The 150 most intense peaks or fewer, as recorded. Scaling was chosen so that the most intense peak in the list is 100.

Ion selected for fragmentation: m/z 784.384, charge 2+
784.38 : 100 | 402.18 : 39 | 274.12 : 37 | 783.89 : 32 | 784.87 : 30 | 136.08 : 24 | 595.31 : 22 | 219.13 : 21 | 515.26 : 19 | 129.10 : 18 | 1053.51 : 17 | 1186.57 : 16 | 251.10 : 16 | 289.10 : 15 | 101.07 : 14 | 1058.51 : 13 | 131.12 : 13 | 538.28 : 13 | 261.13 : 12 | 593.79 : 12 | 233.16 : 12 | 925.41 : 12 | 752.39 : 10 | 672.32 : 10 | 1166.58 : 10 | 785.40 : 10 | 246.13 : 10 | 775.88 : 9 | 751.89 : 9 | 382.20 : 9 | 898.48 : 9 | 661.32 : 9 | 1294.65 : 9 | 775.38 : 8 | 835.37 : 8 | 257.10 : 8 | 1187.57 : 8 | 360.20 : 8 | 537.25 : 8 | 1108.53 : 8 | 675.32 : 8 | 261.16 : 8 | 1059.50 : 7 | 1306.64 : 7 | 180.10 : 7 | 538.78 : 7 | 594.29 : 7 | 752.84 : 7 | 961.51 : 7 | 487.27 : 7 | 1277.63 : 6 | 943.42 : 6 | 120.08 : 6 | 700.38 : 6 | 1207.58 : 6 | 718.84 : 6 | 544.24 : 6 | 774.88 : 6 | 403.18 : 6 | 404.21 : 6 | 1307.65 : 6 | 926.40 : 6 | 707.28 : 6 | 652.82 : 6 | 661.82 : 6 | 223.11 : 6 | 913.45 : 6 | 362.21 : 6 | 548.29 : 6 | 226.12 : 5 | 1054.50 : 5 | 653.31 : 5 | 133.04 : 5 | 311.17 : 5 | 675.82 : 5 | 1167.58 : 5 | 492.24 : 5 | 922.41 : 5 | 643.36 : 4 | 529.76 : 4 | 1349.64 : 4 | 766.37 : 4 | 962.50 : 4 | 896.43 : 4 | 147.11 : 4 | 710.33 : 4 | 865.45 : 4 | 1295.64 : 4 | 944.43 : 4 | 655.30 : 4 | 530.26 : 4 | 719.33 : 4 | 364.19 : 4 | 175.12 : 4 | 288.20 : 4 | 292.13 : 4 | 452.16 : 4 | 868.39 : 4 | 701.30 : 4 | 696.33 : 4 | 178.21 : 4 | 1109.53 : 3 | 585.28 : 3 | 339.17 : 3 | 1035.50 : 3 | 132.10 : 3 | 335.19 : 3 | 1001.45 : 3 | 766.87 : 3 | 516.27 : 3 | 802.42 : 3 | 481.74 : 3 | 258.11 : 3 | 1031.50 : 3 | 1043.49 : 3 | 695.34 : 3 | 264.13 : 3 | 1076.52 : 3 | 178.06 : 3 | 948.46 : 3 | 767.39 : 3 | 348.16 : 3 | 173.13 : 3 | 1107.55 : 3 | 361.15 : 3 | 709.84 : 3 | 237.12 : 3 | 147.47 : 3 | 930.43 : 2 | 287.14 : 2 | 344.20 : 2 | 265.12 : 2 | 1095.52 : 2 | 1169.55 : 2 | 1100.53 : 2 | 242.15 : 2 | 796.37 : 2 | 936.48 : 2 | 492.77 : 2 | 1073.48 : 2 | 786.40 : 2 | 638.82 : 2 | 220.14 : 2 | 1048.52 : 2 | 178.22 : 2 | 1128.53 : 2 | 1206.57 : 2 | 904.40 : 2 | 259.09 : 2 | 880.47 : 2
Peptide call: LC(+57.02)QLKGPTC(+57.02)QYSL
Reliability: 0.99
Close rivals: none
Elemental formula: C67H110N18O21S2; Calculated monoisotopic mass: 1566.7534 Da; Intensity explained: 56%
Marked peaks: precursor++ (784.38) | b3 (402.18) | b2 (274.12) | precursor++ M+1 (784.87) | Imm-Y (136.08) | y2 (219.13) | b4 (515.26) | y9 (1053.51) | b10 (1186.57) | int(YS) (251.10) | int(C(+57.02)Q) (289.10) | Imm-Q (101.07) | b9 (1058.51) | b10++ (593.79) | y8 (925.41) | y10 (1166.58) | a2 (246.13) | precursor-NH3++ (775.88) | y3 (382.20) | b8 (898.48) | y11 (1294.65) | precursor-H2O++ (775.38) | b10 M+1 (1187.57) | b11++ (675.32) | b9 M+1 (1059.50) | b10++ M+1 (594.29) | a4 (487.27) | y11-NH3 (1277.63) | b6 (700.38) | b12++ (718.84) | b3 M+1 (403.18) | y8 M+1 (926.40) | int(YS-CO) (223.11) | y9 M+1 (1054.50) | Imm-C(cam) (133.04) | b11++ M+1 (675.82) | y10 M+1 (1167.58) | y4-H2O (492.24) | b5 (643.36) | b9++ (529.76) | b11 (1349.64) | b12-NH3++ (710.33) | y11 M+1 (1295.64) | b9++ M+1 (530.26) | b12++ M+1 (719.33) | y3-H2O (364.19) | int(QY) (292.13) | int(C(+57.02)QY) (452.16) | y7 (868.39) | b10-NH3++ (585.28) | y9-H2O (1035.50) | y1 (132.10) | b4 M+1 (516.27) | int(QY-CO) (264.13) | b12-H2O++ (709.84) | b10-NH3 (1169.55) | int(QL) (242.15) | y11-H2O++ (638.82) | y2 M+1 (220.14) | b8-H2O (880.47)

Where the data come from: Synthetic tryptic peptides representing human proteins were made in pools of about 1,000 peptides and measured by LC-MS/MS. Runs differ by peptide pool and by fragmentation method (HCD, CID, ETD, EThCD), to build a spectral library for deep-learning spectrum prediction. The sample: run type: standard; material: synthetic tryptic peptide pool. Fragmentation was carried out by HCD, with Orbitrap Fusion ETD as the instrument. No biological sample was used; the peptides were synthesised.